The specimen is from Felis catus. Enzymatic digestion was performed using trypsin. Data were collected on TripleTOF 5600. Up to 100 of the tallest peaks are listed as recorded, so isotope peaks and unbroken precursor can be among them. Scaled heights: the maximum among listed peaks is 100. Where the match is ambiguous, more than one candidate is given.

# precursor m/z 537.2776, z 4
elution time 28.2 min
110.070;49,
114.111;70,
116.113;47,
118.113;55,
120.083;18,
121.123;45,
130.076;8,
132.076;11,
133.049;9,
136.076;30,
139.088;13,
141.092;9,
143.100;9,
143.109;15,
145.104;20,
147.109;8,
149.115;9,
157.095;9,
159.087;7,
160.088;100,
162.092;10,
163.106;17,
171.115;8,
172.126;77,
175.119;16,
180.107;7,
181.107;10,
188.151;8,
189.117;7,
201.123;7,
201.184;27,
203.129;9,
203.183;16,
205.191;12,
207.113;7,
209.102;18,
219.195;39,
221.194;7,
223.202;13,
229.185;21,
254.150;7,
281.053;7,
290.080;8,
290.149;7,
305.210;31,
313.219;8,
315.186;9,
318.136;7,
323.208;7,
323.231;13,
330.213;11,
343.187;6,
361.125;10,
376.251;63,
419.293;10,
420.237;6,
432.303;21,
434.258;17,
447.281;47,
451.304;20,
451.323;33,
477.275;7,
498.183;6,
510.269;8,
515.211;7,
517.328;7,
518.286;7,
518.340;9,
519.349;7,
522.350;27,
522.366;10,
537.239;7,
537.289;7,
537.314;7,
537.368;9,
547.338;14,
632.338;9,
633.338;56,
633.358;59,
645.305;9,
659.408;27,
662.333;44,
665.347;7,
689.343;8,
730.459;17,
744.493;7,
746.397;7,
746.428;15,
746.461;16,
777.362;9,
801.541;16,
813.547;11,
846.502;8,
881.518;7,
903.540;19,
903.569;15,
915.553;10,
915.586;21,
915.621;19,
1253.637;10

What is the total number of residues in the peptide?
The peptide is 14 residues long.

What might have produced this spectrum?
[iTRAQ8plex]-AAADLM[Oxidation]AYC[Carbamidomethyl]EAHAK[iTRAQ8plex] (near certain)

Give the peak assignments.
451.323 -> y1; 522.350 -> y2; 659.408 -> y3; 330.213 -> y3++; 730.459 -> y4; 510.269 -> y6++; 1253.637 -> y8; 376.251 -> b1; 447.281 -> b2; 633.358 -> b4; 746.428 -> b5; 419.293 -> a2; 498.183 -> internal C[Carbamidomethyl]EAH; 110.070 -> immonium H; 136.076 -> immonium Y; 114.111 -> reporter; 116.113 -> reporter; 118.113 -> reporter